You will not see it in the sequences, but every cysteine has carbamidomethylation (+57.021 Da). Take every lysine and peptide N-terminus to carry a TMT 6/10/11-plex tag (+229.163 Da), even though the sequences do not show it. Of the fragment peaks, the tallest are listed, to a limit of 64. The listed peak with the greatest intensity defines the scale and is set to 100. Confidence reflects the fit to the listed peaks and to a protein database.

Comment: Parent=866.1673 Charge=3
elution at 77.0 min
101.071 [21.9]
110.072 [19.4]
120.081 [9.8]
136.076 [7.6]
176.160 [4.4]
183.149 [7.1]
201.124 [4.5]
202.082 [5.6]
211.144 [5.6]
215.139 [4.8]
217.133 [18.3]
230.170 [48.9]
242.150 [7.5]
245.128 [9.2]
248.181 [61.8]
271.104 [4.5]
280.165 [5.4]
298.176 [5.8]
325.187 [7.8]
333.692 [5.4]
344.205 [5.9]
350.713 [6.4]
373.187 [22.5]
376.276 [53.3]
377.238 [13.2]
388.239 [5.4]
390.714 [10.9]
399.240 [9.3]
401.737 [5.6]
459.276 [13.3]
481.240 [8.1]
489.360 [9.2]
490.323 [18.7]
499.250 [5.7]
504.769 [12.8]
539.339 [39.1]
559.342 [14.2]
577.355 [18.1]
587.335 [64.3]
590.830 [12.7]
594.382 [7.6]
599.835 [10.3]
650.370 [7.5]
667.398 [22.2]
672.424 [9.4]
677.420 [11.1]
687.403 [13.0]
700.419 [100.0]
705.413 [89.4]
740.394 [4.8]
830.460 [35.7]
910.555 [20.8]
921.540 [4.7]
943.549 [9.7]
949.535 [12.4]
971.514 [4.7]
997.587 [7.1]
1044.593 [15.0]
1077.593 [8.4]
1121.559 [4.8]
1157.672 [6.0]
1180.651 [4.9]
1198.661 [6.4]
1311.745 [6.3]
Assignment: SAAQLPLSNSLQLTLYQYK - 0.99
Modified residues: only the fixed ones
Cleavages seen: 15 of 18
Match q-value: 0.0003
Protein match: Prostaglandin E synthase 2 (Ptges2, Q8BWM0)
Protein positions: 89-107
Organism: Mus musculus
Observed mass: 2595.480 Da
Stretches of unproven order: S1-A2, P6-L7, N9-S10
Annotation: [(700.419, "b5"), (587.335, "b4"), (376.276, "y1"), (230.170, "cleaved tag"), (539.339, "y2"), (830.460, "y4"), (667.398, "y3"), (101.071, "Imm-Q"), (910.555, "b7"), (1044.593, "y6"), (559.342, "a4"), (459.276, "b3"), (943.549, "y5"), (672.424, "a5"), (136.076, "Imm-Y"), (650.370, "y3-NH3"), (242.150, "int QL"), (997.587, "b8"), (183.149, "int LP-CO"), (1198.661, "b10"), (1311.745, "b11"), (1157.672, "y7"), (298.176, "int PLS"), (499.250, "int PLSNS"), (211.144, "int LP"), (202.082, "int SN"), (280.165, "int PLS-H2O"), (388.239, "b2"), (1180.651, "b10-H2O"), (215.139, "int LT"), (201.124, "int LS")]

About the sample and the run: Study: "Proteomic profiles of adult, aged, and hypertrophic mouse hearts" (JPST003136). Derived from Mus musculus. Recorded for this sample: strain: C57BL/6J; material: heart left ventricle. Enzyme: trypsin. Run on Q Exactive, fragmented with HCD.